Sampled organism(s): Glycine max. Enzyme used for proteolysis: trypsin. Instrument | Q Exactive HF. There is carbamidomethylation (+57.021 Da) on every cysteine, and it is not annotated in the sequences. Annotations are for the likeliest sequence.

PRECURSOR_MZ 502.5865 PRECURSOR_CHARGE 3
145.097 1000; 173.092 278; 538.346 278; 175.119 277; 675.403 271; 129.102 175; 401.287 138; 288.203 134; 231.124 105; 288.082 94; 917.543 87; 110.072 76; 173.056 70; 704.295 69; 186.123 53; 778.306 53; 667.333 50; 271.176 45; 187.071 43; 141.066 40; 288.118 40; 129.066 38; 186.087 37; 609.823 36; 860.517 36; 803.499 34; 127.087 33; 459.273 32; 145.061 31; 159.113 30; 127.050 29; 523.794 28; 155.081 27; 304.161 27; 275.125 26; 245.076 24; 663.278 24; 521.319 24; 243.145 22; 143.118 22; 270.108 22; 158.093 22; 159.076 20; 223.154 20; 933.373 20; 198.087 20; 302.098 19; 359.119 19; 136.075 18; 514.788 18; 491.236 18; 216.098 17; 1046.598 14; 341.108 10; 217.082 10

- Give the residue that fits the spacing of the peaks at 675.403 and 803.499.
  The gap comes to 128.096. The residue that fits is lysine (K), residue mass 128.095.

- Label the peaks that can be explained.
  - y1 +R, 175.12
- y2 +I, 288.20
- y3 +I, 401.29
- y4 +H, 538.35
- y5 +H, 675.40
- y6 +K, 803.50
- y7 +G, 860.52
- y8 +G, 917.54
- y8++, 459.27
- y9++ +E, 523.79
- y11++ +GD, 609.82
- y12++ +D, 667.33
- b2 +TA, 173.09
- b3 +D, 288.12
- y1-NH3, 158.09
- y2-NH3, 271.18
- y4-NH3, 521.32
- y9-H2O++, 514.79
- b2-H2O, 155.08
- b3-H2O, 270.11
- a2, 145.10
- int. DG-CO, 145.06
- int. AD-CO, 159.08
- int. DG, 173.06
- int. GK, 186.12
- int. AD, 187.07
- int. DE-CO, 217.08
- int. GGK, 243.15
- int. DE, 245.08
- int. HH, 275.13
- int. DGD, 288.08
- int. GDE, 302.10
- int. ADGD, 359.12
- Imm-H, 110.07

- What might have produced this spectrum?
  TADGDEGGKHHIIR, probability 0.99

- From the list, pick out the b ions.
  b2 and b3.